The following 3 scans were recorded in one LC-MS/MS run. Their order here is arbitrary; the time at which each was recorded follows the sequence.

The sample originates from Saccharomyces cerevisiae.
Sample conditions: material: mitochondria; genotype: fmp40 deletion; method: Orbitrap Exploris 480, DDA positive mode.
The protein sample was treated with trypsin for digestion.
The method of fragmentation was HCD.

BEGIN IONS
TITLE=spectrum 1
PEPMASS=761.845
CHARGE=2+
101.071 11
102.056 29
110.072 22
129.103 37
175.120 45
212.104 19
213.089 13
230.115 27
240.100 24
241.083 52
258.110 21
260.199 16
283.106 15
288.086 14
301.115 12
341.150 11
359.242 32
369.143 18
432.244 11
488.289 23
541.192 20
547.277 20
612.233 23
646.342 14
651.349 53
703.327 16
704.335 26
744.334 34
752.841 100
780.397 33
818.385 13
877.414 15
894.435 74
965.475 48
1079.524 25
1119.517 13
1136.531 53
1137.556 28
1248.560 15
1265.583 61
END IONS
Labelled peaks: y1 at 175.120; y3 at 359.242; y4 at 488.289; y5 at 651.349; y6 at 780.397; y7 at 894.435; y8 at 965.475; y9 at 1079.524; y10 at 1136.531; y11 at 1265.583; b2 at 258.110; y7-NH3 at 877.414; y10-NH3 at 1119.517; y11-NH3 at 1248.560; b2-H2O at 240.100; b2-NH3 at 241.083; b3-H2O at 369.143; b5-NH3 at 541.192; b6-NH3 at 612.233; a1 at 101.071; a2 at 230.115; p-H2O^2 at 752.841; internal EGN-H2O at 283.106; internal EGN at 301.115; immonium E at 102.056
ID: QEEGNANEYEALR, 99%
RT: 24.3 min

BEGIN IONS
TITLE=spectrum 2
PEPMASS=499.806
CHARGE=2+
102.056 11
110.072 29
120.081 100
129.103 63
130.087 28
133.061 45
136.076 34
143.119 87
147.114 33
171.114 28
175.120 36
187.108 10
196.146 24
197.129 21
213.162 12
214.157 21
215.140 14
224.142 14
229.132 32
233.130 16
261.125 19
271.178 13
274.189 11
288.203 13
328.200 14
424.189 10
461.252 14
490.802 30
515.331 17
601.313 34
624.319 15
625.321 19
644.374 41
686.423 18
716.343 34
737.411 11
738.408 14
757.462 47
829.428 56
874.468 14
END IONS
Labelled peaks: y1 at 175.120; y2 at 288.203; y4 at 515.331; y5 at 644.374; y6 at 757.462; y2-NH3 at 271.178; b2-H2O at 224.142; a2 at 214.157; p-H2O^2 at 490.802; immonium E at 102.056
ID: QLIENLIR, 98%
RT: 50.3 min

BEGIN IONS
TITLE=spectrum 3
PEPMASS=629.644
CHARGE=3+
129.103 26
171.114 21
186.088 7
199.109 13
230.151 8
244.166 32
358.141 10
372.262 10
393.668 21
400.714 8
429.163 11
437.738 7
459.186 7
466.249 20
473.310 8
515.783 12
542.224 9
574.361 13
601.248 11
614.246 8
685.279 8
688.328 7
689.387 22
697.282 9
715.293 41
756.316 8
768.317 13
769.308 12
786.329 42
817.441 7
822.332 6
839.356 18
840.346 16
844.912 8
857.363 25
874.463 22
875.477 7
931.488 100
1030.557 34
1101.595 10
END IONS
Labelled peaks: y2 at 244.166; y3 at 372.262; y4 at 473.310; y5 at 574.361; y6 at 689.387; y7 at 817.441; y8 at 874.463; y8^2 at 437.738; y9 at 931.488; y9^2 at 466.249; y10 at 1030.557; y10^2 at 515.783; y11 at 1101.595; y17^2 at 844.912; b2 at 199.109; b6 at 601.248; b7 at 715.293; b8 at 786.329; b9 at 857.363; y1-H2O at 129.103; y7-NH3^2 at 400.714; b7-H2O at 697.282; b8-H2O at 768.317; b8-NH3 at 769.308; b9-H2O at 839.356; b9-NH3 at 840.346; a2 at 171.114; internal AN at 186.088; internal TK at 230.151; internal PTDD at 429.163; internal PTDDAN at 614.246
ID: TPTDDANAAVGGQDTTKPK, 98%
RT: 9.2 min